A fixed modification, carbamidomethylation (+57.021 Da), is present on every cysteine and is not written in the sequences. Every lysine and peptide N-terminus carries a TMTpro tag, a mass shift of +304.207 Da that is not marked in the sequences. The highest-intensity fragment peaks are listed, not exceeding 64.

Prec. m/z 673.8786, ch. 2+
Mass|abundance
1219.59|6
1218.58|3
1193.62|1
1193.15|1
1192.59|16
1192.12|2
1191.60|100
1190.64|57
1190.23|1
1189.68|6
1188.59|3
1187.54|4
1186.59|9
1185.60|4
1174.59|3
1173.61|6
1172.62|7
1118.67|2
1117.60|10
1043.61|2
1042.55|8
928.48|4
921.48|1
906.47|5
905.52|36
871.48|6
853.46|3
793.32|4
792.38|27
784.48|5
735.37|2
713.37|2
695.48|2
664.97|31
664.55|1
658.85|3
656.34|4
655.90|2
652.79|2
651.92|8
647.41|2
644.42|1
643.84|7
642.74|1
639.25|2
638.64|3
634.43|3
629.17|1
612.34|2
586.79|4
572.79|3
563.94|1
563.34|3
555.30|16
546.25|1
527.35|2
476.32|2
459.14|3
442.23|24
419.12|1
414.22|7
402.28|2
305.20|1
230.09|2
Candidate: HIGTASGPFR (prob. 99%)
Modifications: only the fixed ones; Molecular formula: C54[13C]7H96N16[15N]2O16; Calculated monoisotopic mass: 1345.7427 Da; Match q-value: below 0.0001; Order taken from the database: P8-F9
Assigned peaks: y4 = 476.32, y5 +S = 563.34, y6 +A = 634.43, y8 +GT = 792.38, y9 +I = 905.52, b1 +H = 442.23, b2 +I = 555.30, b3 +G = 612.34, b4 +T = 713.37, b5 +A = 784.48, b6 +S = 871.48, b7 +G = 928.48, b9 +PF = 1172.62, y4-NH3 = 459.14, b6-H2O = 853.46, a1 = 414.22, a2 = 527.35, prec-H2O++ = 664.97, y8 isotope = 793.32, y9 isotope = 906.47, b9 isotope = 1173.61

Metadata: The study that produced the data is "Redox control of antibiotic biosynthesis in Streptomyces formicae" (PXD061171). Organism of origin: Streptomyces formicae. Recorded for this sample: material: whole-cell biomass; medium: SFM agar; time: 5 days growth. Proteolytic enzyme: trypsin. Instrument: Orbitrap Eclipse; fragmentation: CID. Fragment m/z values are accurate only to about 0.5.